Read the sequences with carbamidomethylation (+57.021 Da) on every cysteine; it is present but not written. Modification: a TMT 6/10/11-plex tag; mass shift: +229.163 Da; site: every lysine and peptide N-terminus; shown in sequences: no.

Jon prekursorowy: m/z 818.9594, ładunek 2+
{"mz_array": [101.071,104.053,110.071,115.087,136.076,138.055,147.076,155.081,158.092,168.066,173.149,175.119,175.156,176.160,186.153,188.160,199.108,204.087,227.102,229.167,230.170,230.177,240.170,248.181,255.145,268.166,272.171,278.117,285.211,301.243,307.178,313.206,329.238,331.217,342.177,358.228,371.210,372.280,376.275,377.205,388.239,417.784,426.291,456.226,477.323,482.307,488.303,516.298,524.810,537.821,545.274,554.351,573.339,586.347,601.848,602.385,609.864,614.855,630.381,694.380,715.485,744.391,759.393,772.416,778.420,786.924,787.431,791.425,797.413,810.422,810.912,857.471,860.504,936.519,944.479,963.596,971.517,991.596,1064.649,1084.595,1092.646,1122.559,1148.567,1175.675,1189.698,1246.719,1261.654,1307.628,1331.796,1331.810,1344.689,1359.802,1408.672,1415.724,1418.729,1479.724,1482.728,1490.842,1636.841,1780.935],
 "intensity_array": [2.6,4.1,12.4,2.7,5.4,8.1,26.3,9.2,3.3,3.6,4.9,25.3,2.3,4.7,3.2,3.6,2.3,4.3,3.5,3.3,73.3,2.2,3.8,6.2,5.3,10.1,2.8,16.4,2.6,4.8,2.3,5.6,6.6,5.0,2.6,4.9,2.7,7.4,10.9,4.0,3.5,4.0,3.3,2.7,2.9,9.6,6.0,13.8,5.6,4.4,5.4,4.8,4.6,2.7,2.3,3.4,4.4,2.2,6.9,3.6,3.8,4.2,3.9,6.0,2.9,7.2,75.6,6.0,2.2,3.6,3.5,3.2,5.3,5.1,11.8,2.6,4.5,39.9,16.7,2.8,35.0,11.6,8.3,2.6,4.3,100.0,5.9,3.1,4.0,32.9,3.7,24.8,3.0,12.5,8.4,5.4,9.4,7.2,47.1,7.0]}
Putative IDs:
- QKFETPGIMQ - 99%
Modifications: only the fixed ones; Molecular formula: C68[13C]8H123N15[15N]2O20S; Calculated mass: 1635.9060 Da; Error: -1.1 ppm; Share of listed intensity explained: 44%; Cleavages seen: 8 of 9; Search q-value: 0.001; Source protein: 2-oxoglutarate dehydrogenase complex component E1 (OGDH, Q02218); Taxon: Homo sapiens; Peptide ends: one end was not made by the enzyme
Ion assignments: 101.071 (imm. Q); 104.053 (imm. M); 147.076 (y1); 230.170 (cleaved tag); 268.166 (internal-PGI); 278.117 (y2); 358.228 (b1); 537.821 (b5-H2O++); 545.274 (y5); 586.347 (b6-H2O++); 614.855 (b7-H2O++); 715.485 (b2); 963.596 (a4); 991.596 (b4); 1064.649 (a5); 1092.646 (b5); 1189.698 (b6); 1246.719 (b7); 1331.810 (a8); 1359.802 (b8); 1490.842 (b9)

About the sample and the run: Organism(s): Homo sapiens. Sample details: material: esophageal biopsy; multiplexed: Barrett's esophagus, paired adjacent normal and non-Barrett's control biopsies. Protein cleavage by trypsin. Spectra from Q Exactive HF-X. Note that fragments of known charge are reported as if singly charged.